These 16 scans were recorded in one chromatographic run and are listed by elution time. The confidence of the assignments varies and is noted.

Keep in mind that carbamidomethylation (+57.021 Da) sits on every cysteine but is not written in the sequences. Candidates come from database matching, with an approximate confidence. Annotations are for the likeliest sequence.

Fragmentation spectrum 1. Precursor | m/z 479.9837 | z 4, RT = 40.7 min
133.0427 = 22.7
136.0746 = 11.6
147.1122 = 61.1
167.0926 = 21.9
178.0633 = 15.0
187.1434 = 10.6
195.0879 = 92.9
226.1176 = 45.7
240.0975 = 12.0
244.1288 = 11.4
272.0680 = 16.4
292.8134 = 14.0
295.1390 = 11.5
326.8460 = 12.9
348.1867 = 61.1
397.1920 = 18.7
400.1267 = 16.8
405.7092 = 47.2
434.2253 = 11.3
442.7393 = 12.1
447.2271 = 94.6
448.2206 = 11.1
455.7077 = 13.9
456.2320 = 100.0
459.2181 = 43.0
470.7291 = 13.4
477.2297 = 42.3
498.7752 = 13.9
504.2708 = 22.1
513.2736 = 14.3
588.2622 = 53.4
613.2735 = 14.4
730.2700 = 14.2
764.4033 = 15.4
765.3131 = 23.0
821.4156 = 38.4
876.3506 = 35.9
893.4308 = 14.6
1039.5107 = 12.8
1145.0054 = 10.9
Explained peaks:
147.1122  y1
348.1867  y3
477.2297  y4
765.3131  y6
405.7092  b7++
456.2320  b8++
244.1288  y2-NH3
459.2181  y4-H2O
588.2622  y5-NH3
876.3506  y7-NH3
397.1920  b7-NH3++
447.2271  b8-H2O++
133.0427  immonium C(cam)
Candidates:
1. KTSHVEQTIQCQESNK [probable, 90%]
Mass error: -0.0 ppm

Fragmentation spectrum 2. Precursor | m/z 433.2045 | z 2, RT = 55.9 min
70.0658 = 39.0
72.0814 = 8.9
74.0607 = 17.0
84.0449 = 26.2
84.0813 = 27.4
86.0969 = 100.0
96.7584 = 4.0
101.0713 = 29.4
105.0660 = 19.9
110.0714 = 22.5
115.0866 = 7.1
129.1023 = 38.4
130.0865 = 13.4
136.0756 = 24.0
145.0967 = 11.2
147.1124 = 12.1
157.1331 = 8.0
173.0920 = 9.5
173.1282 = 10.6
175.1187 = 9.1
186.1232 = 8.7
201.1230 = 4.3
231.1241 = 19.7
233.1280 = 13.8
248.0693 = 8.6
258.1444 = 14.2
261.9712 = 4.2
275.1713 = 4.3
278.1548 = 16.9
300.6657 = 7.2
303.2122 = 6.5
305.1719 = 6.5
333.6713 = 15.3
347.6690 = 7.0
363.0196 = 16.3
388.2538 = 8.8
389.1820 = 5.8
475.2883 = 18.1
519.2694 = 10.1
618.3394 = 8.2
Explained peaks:
175.1187  y1
519.2694  y4
618.3394  y5
248.0693  b2
72.0814  immonium V
86.0969  immonium L/I
Candidates:
1. SCVCLAR [favoured, 80%]

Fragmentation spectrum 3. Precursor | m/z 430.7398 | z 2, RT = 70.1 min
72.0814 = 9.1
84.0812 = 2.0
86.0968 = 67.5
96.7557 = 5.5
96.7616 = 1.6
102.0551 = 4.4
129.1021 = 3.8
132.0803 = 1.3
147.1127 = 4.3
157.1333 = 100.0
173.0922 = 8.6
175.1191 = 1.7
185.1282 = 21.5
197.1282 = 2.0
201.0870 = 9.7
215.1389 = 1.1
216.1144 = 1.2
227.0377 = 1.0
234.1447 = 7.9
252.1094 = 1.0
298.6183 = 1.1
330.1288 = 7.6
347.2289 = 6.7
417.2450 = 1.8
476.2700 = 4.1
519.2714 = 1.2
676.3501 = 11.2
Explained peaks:
147.1127  y1
234.1447  y2
347.2289  y3
476.2700  y4
676.3501  y6
185.1282  b2
129.1021  y1-H2O
157.1333  a2
173.0922  AE-CO internal
201.0870  AE internal
330.1288  AEE internal
84.0812  immonium K-NH3
86.0968  immonium L/I
102.0551  immonium E
Candidates:
1. AIAEELSK [secure, 99%]
Mass error: -0.1 ppm

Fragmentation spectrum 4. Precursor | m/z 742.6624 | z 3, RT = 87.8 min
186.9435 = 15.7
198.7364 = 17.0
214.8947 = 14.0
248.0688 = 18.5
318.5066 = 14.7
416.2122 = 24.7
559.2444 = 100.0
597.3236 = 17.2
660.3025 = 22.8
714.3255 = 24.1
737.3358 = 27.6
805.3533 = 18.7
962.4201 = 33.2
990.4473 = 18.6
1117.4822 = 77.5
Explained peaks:
1117.4822  y10
559.2444  y10++
248.0688  b2
962.4201  b9
714.3255  y7-NH3
Candidates:
1. SCGSVKEDVFPCERPGCGGK [uncertain, 60%]

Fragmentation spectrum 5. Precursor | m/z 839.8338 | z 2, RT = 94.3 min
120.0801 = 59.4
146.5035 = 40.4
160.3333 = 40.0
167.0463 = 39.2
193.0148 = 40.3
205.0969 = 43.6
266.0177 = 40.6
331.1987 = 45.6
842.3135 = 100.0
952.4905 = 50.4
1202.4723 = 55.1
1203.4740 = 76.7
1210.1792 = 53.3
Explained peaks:
842.3135  y7
1202.4723  y10
205.0969  b2
120.0801  immonium F
1203.4740  y10 isotope
Candidates:
1. FGSNASCIASCSM[Oxidation]DR [uncertain, 60%]

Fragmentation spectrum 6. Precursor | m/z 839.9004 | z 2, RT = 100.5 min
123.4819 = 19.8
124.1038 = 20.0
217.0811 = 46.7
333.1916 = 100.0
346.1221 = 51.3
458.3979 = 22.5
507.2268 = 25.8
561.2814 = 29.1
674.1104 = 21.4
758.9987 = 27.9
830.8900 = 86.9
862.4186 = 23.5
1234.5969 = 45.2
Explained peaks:
561.2814  y4
1234.5969  y11
217.0811  b2
346.1221  b3
830.8900  prec-H2O++
Candidates:
1. SEEVGTSLSEVHNYK [probable, 90%]
Mass error: +1.0 ppm

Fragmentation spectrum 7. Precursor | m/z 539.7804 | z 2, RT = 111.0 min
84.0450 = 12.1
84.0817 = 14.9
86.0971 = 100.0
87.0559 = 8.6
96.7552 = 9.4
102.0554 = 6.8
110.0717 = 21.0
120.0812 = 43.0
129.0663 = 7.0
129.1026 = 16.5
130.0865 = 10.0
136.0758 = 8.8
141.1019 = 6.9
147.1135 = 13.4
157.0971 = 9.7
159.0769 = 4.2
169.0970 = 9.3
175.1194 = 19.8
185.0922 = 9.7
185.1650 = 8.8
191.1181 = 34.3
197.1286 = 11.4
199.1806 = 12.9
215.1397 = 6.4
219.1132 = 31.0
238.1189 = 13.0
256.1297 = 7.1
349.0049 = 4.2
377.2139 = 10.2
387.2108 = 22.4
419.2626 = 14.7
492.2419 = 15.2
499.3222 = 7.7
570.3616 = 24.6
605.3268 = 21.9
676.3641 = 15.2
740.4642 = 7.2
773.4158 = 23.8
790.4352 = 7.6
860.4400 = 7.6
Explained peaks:
175.1194  y1
377.2139  y3
492.2419  y4
605.3268  y5
676.3641  y6
773.4158  y7
387.2108  y7++
860.4400  y8
219.1132  b2
191.1181  a2
141.1019  PA-CO internal
157.0971  SP-CO internal
159.0769  AS internal
169.0970  PA internal
185.0922  SP internal
238.1189  ASP-H2O internal
256.1297  ASP internal
86.0971  immonium L/I
120.0812  immonium F
Candidates:
1. FASPAIDTTR [secure, 99%]
Mass error: +0.7 ppm

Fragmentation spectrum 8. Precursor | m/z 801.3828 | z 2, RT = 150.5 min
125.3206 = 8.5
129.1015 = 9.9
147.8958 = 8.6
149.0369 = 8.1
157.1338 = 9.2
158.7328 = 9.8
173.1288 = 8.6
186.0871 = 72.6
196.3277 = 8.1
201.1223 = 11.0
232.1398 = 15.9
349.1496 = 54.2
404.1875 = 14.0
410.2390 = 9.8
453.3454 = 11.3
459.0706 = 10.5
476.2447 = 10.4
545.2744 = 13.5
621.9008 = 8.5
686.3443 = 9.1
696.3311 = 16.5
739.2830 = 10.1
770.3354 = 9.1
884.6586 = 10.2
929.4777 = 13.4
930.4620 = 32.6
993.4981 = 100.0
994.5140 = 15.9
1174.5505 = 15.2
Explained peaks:
476.2447  y5
696.3311  y7
993.4981  y10
186.0871  b2
349.1496  b3
129.1015  y1-H2O
201.1223  y2-NH3
545.2744  b5-CH4SO
Candidates:
1. GQYLM[Oxidation]PSIGYGSNAK [probable, 90%]
Mass error: -2.8 ppm

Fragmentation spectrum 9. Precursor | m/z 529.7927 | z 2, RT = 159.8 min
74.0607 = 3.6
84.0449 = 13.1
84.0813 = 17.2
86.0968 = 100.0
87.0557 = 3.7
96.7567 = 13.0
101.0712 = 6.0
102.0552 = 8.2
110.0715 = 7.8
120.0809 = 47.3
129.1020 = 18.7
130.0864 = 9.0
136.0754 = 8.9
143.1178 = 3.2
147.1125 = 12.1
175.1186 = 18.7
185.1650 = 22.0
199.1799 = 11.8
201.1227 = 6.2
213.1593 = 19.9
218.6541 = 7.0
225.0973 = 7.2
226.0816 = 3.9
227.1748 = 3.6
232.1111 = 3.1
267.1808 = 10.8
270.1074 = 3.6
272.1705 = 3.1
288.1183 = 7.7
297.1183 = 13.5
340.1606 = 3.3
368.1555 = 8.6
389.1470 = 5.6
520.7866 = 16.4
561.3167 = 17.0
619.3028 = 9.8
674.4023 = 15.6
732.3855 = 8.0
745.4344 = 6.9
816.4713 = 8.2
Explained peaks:
175.1186  y1
561.3167  y4
674.4023  y5
745.4344  y6
816.4713  y7
225.0973  b2-H2O
226.0816  b2-NH3
297.1183  b3-NH3
368.1555  b4-NH3
101.0712  a1
520.7866  prec-H2O++
199.1799  LL-CO internal
227.1748  LL internal
84.0449  immonium Q-NH3
86.0968  immonium L/I
87.0557  immonium N
Candidates:
1. QNAALCLLR [secure, 99%]
Mass error: +0.6 ppm

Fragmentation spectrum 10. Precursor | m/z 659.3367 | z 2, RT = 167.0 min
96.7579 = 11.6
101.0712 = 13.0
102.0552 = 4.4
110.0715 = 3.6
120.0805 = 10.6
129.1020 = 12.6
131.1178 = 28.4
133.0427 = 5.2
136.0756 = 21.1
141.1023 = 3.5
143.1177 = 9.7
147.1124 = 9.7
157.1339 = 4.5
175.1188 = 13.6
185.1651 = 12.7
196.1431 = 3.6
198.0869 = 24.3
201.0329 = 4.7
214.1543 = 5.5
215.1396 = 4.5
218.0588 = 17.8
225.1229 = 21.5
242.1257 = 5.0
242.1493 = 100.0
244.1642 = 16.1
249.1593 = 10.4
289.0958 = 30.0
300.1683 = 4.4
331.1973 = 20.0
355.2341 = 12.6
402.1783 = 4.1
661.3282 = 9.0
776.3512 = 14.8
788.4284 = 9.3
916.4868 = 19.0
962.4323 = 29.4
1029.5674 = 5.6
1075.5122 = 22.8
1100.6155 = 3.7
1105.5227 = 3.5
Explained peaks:
147.1124  y1
244.1642  y2
331.1973  y3
788.4284  y7
916.4868  y8
1029.5674  y9
1100.6155  y10
218.0588  b2
289.0958  b3
402.1783  b4
129.1020  y1-H2O
101.0712  immonium Q
133.0427  immonium C(cam)
Candidates:
1. GCALQCAILSPK [secure, 99%]
Mass error: +0.6 ppm
Looks chimeric with: LQIWDTAGQER, charge 2, m/z 658.83; its peaks: y1 175.1188, b2 242.1493, b3 355.2341, y6 661.3282, y7 776.3512, y8 962.4323, y9 1075.5122

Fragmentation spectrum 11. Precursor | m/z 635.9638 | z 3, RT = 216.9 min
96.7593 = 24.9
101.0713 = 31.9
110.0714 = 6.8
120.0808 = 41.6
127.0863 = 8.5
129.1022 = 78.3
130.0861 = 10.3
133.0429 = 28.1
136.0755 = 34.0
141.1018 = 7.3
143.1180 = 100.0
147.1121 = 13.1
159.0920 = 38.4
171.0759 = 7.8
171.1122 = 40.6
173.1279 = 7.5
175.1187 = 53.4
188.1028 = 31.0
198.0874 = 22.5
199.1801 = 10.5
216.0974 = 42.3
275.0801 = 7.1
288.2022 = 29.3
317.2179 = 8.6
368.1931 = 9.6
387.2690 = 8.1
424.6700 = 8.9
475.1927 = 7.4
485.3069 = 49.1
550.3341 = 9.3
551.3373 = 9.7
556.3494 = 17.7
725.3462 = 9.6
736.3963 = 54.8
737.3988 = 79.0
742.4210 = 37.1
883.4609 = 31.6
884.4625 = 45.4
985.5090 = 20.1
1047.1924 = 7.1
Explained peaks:
147.1121  y1
317.2179  y3
485.3069  y5
556.3494  y6
742.4210  y7
216.0974  b2
475.1927  b4
129.1022  y1-H2O
130.0861  y1-NH3
198.0874  b2-H2O
188.1028  a2
133.0429  immonium C(cam)
159.0920  immonium W
Candidates:
1. TNCVVNCCGVWAPALGK [probable, 90%]
Mass error: +0.0 ppm
Looks chimeric with: GLNTFGEYVIR, charge 2, m/z 634.83; its peaks: b2 171.1122, y1 175.1187, y2 288.2022, y3 387.2690, y4 550.3341, y6 736.3963, y7 883.4609

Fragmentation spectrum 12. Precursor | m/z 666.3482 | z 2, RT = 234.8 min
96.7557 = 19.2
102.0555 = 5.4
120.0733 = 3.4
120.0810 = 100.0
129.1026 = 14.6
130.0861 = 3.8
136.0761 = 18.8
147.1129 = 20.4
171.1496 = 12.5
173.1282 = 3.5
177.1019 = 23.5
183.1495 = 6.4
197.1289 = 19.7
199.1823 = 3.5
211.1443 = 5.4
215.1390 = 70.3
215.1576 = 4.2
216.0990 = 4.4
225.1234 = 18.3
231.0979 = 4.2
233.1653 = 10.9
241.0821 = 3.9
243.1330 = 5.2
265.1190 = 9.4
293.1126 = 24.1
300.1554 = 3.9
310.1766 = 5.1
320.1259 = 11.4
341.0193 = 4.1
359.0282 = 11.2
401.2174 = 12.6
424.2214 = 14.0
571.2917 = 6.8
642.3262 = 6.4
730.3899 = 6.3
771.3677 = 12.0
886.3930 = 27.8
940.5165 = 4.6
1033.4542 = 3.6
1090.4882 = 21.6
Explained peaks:
147.1129  y1
730.3899  y6
940.5165  y8
293.1126  b2
129.1026  y1-H2O
130.0861  y1-NH3
265.1190  a2
102.0555  immonium E
136.0761  immonium Y
Candidates:
1. YEVPIPLPEM[Oxidation]K [probable, 90%]
Mass error: -1.8 ppm
Looks chimeric with: ELGFDEAFNYK, charge 2, m/z 666.81; its peaks: b2 243.1330, b3 300.1554, y2 310.1766, y3 424.2214, y4 571.2917, y5 642.3262, y6 771.3677, y7 886.3930, y9 1090.4882

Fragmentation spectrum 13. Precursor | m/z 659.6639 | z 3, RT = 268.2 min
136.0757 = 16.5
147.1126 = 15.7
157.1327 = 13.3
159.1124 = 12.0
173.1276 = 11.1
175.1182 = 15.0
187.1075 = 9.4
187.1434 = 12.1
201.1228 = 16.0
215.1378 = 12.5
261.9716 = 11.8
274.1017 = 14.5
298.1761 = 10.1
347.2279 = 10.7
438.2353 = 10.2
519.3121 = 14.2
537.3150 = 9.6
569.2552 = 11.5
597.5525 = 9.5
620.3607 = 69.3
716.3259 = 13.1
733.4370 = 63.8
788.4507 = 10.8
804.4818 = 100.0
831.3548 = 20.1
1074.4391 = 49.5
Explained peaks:
147.1126  y1
347.2279  y3
519.3121  y5
620.3607  y6
733.4370  y7
804.4818  y8
569.2552  b5
716.3259  b6
831.3548  b7
1074.4391  b9
201.1228  y4-NH3++
187.1434  LT-CO internal
215.1378  LT internal
Candidates:
1. [Gln->pyro-Glu]-QDVKDFDENVALTTASLK [secure, 99%]
Mass error: -2.0 ppm

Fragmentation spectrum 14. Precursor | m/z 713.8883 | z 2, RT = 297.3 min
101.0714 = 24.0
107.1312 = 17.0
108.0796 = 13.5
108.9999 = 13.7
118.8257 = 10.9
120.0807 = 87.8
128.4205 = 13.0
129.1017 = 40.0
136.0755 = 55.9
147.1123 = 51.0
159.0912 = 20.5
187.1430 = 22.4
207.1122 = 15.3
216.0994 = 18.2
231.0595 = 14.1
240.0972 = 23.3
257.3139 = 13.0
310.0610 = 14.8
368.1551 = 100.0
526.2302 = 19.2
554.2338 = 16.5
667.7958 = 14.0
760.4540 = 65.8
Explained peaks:
147.1123  y1
760.4540  y7
240.0972  b2
368.1551  b3
554.2338  b4
129.1017  y1-H2O
101.0714  immonium Q
159.0912  immonium W
Candidates:
1. [Gln->pyro-Glu]-QQQWLGTQLTIK [probable, 90%]
Mass error: +0.3 ppm

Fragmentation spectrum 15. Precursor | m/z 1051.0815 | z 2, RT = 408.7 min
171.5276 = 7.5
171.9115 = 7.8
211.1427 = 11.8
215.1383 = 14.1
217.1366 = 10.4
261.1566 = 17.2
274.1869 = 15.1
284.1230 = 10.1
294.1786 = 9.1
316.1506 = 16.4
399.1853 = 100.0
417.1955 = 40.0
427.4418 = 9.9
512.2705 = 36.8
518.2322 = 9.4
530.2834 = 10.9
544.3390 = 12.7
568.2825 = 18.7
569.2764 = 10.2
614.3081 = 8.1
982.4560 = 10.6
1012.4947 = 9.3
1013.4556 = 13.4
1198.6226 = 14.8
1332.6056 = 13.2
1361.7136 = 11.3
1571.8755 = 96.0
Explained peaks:
261.1566  y2
544.3390  y5
1361.7136  y12
1571.8755  y14
316.1506  b3
417.1955  b4
530.2834  b5
399.1853  b4-H2O
512.2705  b5-H2O
211.1427  LP internal
215.1383  LT internal
Candidates:
1. SDLTLPLMTETEILAVINK [probable, 90%]
Mass error: +4.6 ppm

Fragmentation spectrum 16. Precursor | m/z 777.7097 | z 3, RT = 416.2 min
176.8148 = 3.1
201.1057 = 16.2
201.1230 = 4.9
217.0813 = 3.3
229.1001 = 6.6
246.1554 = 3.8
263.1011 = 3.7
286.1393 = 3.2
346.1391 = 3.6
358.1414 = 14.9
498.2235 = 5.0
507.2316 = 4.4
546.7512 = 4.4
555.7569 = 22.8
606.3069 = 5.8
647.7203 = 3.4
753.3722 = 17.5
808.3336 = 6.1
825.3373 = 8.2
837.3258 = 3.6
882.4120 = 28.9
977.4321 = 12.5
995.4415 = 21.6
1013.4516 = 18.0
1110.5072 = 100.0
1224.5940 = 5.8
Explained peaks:
507.2316  y4
606.3069  y5
753.3722  y6
882.4120  y7
1013.4516  y8
1110.5072  y9
555.7569  y9++
825.3373  b7
995.4415  b9
498.2235  y8-H2O++
546.7512  y9-H2O++
346.1391  b3-NH3
977.4321  b9-H2O
201.1057  PM-CO internal
217.0813  SE internal
229.1001  PM internal
263.1011  FD internal
286.1393  DLG internal
358.1414  PME internal
Candidates:
1. QFSEAFDLGLLPMEFVNSMR [probable, 90%]
Mass error: -0.1 ppm

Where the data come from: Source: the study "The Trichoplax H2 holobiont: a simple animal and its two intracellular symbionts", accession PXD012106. Taxonomy: Trichoplax sp. H2. The sample: material: whole animals. Digestion: trypsin. How were the spectra acquired? On Q Exactive, using HCD.